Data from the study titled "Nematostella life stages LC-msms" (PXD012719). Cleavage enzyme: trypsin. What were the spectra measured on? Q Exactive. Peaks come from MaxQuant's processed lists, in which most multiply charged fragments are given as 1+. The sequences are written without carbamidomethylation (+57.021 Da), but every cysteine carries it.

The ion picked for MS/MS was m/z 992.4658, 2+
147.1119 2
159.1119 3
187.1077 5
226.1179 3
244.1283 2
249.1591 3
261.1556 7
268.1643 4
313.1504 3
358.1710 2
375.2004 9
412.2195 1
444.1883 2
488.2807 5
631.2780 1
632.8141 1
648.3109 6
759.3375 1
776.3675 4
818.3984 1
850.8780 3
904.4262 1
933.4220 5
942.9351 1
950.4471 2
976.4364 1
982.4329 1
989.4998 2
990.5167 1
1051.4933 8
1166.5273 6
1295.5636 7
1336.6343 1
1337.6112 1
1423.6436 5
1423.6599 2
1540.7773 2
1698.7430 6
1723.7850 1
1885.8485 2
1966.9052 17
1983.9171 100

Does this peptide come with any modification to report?
The answer is no.

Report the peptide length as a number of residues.
Peptide length = 17 residues.

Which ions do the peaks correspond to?
147.11  y_1 +K
261.16  y_2 +N
375.20  y_3 +N
488.28  y_4 +L
648.31  y_5 +C
776.37  y_6 +Q
904.43  y_7 +Q
1051.49  y_8 +F
1166.53  y_9 +D
1295.56  y_10 +E
1423.66  y_11 +K
1698.74  y_14 +SGM
942.94  y_16++ +SV
187.11  b_2 +VS
818.40  b_8
933.42  b_9 +D
1336.63  b_12 +FQQ
1723.79  b_15 +CLN
244.13  y_2-NH3
358.17  y_3-NH3
631.28  y_5-NH3
759.34  y_6-NH3
268.16  b_3-H2O
412.22  b_5-H2O
159.11  a_2
1983.92  p

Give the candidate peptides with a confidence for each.
1. VSVSGMKEDFQQCLNNK: near certain

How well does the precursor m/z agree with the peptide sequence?
Calculation gives m/z 992.4668, hence an error of -1.0 ppm.

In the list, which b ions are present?
b2, b8, b9, b12 and b15.